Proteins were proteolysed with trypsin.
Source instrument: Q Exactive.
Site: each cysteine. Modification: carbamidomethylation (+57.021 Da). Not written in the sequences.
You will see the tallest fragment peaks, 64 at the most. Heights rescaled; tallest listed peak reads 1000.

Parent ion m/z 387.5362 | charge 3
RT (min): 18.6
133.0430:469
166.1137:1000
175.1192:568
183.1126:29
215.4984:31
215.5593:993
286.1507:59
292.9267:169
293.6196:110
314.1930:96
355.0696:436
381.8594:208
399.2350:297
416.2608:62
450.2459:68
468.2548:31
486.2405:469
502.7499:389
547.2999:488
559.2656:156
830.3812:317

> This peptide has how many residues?
9 amino acid residues.

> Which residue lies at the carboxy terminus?
R (arginine).

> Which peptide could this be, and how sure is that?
{"RQ[Deamidated]ICVGDRR": "99%"}

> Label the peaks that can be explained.
m/z 133.0430: imm(C(cam))
m/z 166.1137: y2++
m/z 175.1192: y1
m/z 286.1507: b2
m/z 314.1930: y2-NH3
m/z 381.8594: precursor-NH3+++
m/z 399.2350: b3
m/z 486.2405: y4-NH3
m/z 502.7499: y8++
m/z 559.2656: b4
m/z 830.3812: b7

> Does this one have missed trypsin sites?
The peptide has 2, after R1 and R8.

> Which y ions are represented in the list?
y1, y2 and y8.

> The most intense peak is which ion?
The peak at m/z 166.1137 is the ion y2++, which here means the last 2 residues (RR), charge 2+.